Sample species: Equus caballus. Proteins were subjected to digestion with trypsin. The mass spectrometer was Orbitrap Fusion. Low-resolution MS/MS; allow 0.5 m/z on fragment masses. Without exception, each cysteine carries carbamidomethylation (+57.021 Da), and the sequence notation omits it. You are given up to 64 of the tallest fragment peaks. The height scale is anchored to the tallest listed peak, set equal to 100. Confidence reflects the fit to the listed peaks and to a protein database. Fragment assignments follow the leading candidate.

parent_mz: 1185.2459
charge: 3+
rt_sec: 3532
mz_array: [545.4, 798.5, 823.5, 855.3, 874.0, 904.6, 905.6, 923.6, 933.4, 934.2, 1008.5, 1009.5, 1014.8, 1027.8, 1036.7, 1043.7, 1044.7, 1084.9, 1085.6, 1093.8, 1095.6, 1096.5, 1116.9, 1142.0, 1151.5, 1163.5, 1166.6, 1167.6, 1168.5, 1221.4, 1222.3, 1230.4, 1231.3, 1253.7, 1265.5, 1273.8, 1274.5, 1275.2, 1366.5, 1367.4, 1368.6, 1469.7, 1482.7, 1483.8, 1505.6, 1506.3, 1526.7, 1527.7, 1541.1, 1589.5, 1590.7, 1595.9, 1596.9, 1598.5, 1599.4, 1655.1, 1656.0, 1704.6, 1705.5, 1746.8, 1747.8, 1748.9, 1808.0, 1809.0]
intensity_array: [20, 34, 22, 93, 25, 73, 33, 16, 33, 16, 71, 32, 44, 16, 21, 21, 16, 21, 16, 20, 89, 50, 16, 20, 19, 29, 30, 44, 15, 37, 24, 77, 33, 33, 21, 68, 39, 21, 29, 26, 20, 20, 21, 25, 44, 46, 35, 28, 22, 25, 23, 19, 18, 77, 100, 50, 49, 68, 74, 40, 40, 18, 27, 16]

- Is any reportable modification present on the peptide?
  None.

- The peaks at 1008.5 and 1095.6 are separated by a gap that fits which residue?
  Gap 87.1: serine (S), residue mass 87.0.

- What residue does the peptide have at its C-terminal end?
  Lysine, symbol K.

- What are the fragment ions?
  545.4 y4
823.5 y6
1008.5 y8
1095.6 y9
1166.6 y10
1253.7 y11
1368.6 y12
1469.7 y13
1526.7 y14
1746.8 y16
874.0 y16^2
923.6 y17^2
1036.7 y19^2
1541.1 y28^2
1482.7 b13
1595.9 b14
798.5 b14^2
855.3 b15^2
1808.0 b16
904.6 b16^2
933.4 b17^2
1014.8 b18^2
1093.8 b20^2
1151.5 b21^2
1230.4 b23^2
1273.8 b24^2
1505.6 b28^2
1598.5 b29^2
1655.1 b30^2
1704.6 b31^2
1142.0 b21-18^2
1027.8 y28^3 or y19-18^2
1366.5 b26^2 or b12-17
1009.5 y8 13C
1096.5 y9 13C
1527.7 y14 13C
1596.9 b14 13C
1747.8 y16 13C
1809.0 b16 13C

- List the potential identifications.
  1. DPFNPFELTNHAVLLVGYGTDSASGQDYWIVK | 0.99

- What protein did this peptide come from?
  Dipeptidyl peptidase 1 (CTSC, A0A3Q2LHV6), residues 495 to 526; it is shared, with other genes numbering 1.

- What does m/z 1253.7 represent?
  The peak at m/z 1253.7 is the ion y11, which here means the last 11 residues (SASGQDYWIVK), charge 1+.

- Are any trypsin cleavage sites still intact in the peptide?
  Zero missed sites.

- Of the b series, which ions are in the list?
  b13, b14, b15, b16, b17, b18, b20, b21, b23, b24, b28, b29, b30 and b31.